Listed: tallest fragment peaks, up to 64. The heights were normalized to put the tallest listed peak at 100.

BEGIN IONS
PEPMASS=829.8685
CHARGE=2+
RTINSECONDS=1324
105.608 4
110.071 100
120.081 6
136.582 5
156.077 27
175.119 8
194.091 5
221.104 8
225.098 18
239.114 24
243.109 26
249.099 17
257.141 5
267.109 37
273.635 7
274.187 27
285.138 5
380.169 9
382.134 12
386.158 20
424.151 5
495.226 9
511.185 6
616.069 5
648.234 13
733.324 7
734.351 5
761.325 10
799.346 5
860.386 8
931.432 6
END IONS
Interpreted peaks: y1 = 156.077 | y2 = 243.109 | y3 = 380.169 | y7 = 799.346 | b2 = 267.109 | b5 = 648.234 | b6 = 761.325 | b7 = 860.386 | b8 = 931.432 | y2-H2O = 225.098 | b2-H2O = 249.099 | b3-H2O = 386.158 | a2 = 239.114 | a6 = 733.324 | int HED = 382.134 | H immonium = 110.071 | F immonium = 120.081
Top hit: HEHEDIVASNFHSH
Match confidence: very strong
Modifications: none; Formula: C71H99N23O24; Monoisotopic mass: 1657.7233 Da; Precursor error: -0.5 ppm; Explained intensity: 77%; Backbone bonds with an ion: 8 of 13; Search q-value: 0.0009; Measured neutral mass: 1657.722 Da; Residues whose order the peaks leave open: H1-E2, H3-D5, S9-F11

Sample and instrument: The sample was sourced from Haloferax volcanii. Experimental condition: material: cytoplasmic extract, nickel affinity eluate; extract: His6-tag co-affinity isolation, tryptic digest. Peptides were produced with trypsin as the protease. Spectra were acquired by HCD fragmentation; the instrument was LTQ Orbitrap Velos.